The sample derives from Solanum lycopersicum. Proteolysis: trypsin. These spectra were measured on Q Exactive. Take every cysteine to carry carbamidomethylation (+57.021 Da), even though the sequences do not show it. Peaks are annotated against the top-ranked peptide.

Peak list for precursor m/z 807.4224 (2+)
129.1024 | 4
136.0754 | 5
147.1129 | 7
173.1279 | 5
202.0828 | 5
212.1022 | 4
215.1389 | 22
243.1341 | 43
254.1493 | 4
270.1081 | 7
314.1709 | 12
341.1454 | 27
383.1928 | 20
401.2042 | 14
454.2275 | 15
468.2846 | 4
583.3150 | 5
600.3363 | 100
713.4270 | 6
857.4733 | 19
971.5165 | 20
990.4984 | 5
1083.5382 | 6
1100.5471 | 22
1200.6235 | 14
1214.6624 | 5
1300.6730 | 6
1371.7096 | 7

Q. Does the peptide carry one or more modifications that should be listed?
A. None.

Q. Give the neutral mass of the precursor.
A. With 1.00728 as the proton mass, (m/z − 1.00728) × 2 = 1612.830 Da.

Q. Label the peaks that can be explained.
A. y(1)-H2O (129.1024), y(1) (147.1129), int. PN (212.1022), a(2) (215.1389), b(2) (243.1341), b(3) (314.1709), int. PNE (341.1454), b(4)-H2O (383.1928), b(4) (401.2042), int. IPNE (454.2275), y(5)-NH3 (583.3150), y(5) (600.3363), y(8) (857.4733), y(9) (971.5165), y(10)-NH3 (1083.5382), y(12) (1300.6730), y(13) (1371.7096)

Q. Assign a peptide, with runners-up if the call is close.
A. IEASIENGSIPNEIK
Confidence in the match: confident, 99%

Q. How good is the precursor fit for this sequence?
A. The mass error is -0.4 ppm, as the calculated m/z is 807.4227.

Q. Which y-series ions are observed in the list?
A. y1, y5, y8, y9, y12 and y13.

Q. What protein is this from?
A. Uncharacterized protein (LOC101268453, A0A3Q7J5K8), residues 209 to 223.

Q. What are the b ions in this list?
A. b2, b3 and b4.